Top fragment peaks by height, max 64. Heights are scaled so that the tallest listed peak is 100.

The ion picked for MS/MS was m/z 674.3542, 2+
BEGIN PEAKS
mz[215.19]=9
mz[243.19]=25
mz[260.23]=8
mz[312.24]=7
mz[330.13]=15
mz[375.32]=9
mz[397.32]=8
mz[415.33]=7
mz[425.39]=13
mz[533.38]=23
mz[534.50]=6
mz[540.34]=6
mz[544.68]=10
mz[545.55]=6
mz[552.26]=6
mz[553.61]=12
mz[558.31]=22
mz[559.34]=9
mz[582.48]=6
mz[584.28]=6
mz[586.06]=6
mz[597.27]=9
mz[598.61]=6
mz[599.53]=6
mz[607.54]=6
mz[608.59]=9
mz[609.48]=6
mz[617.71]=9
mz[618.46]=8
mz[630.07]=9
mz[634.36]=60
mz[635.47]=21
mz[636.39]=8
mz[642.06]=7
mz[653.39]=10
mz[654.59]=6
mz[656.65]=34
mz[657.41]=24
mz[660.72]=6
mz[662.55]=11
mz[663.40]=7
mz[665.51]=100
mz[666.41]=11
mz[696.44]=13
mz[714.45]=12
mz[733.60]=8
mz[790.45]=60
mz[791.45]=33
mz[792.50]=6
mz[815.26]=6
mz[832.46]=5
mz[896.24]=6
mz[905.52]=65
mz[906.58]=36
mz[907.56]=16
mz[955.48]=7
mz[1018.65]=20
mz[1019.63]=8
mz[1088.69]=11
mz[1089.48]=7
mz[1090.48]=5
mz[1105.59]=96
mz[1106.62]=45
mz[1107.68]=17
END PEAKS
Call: IESIDGVTSADLK
Chance of being right: 99%
Close rivals: none
PTMs: none
Theoretical neutral mass: 1346.6929 Da
Explained intensity: 72%
Bond coverage: 9 of 12
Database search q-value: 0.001
Observed mass: 1346.694 Da
Peak identities: [(215.19, "a2"), (243.19, "b2"), (260.23, "y2"), (312.24, "b3-H2O"), (330.13, "b3"), (375.32, "y3"), (415.33, "a4"), (425.39, "b4-H2O"), (533.38, "y5"), (534.50, "y5 M+1"), (540.34, "b5-H2O"), (553.61, "y11^2"), (558.31, "b5"), (559.34, "b5 M+1"), (597.27, "b6-H2O"), (634.36, "y6"), (635.47, "y6 M+1"), (665.51, "precursor-H2O^2"), (696.44, "b7-H2O"), (714.45, "b7"), (733.60, "y7"), (790.45, "y8"), (791.45, "y8 M+1"), (905.52, "y9"), (906.58, "y9 M+1"), (955.48, "b10-H2O"), (1018.65, "y10"), (1019.63, "y10 M+1"), (1088.69, "b11 or y11-NH3"), (1105.59, "y11"), (1106.62, "y11 M+1")]

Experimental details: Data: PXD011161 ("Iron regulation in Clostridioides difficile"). Sample origin: Clostridioides difficile 050-P50-2011. The sample: material: cells (cytoplasmic proteome); genotype: wild type; treatment: low iron; dose: 0.2 µM iron; time: exponential growth phase; medium: Clostridium difficile minimal medium (CDMM). Peptides were produced with trypsin as the protease. The peptide ions were fragmented by CID; the mass spectrometer was LTQ Orbitrap Elite. Expect fragment mass errors of up to 0.5 m/z.